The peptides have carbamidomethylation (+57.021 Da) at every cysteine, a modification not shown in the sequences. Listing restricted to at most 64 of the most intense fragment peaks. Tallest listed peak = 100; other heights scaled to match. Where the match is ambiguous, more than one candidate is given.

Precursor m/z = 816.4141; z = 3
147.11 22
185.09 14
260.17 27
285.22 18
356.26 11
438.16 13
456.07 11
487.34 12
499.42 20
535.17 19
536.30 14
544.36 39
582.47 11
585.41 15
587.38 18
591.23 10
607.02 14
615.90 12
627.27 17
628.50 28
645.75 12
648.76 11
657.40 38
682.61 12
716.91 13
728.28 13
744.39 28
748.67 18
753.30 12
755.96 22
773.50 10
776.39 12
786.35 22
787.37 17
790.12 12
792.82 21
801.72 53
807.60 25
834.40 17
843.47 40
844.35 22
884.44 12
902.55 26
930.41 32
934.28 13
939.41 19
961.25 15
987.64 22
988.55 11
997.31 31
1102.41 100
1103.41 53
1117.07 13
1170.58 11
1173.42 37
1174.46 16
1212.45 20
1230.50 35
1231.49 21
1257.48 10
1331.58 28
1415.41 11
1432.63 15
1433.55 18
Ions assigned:
y1	147.11
y2	260.17
y3-17	356.26
y4	487.34
y5	544.36
y12^2	587.38
y13^2	615.90
b6-18	627.27
y6	657.40
y15^2	716.91
b7	744.39
y16^2	773.50
y7	786.35
y8	843.47
y8 M+1	844.35
b9-18	884.44
y9	930.41
y10	987.64
y10 M+1	988.55
y11	1102.41
y11 M+1	1103.41
y12	1173.42
y13	1230.50
y13 M+1	1231.49
y14	1331.58
y15	1432.63
Suggested sequence: VSNNETVGTITTGADGSGEIGNLLK
Confidence: 99%
Could also be: -
Formula: C101H171N29O41
Calculated mass: 2446.2187 Da
Share of listed intensity explained: 52%
Backbone bonds with an ion: 16 of 24
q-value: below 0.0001
Source protein: LPXTG-motif cell wall anchor domain protein (HMPREF0389_01336, D6GT98)
Protein's organism: Filifactor alocis

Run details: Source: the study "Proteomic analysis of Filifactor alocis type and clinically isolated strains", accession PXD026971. The material is from Filifactor alocis. The peptides result from digestion with trypsin. These are HCD spectra acquired on Orbitrap Fusion. Fragments were measured at unit resolution, so match them within 0.5 m/z.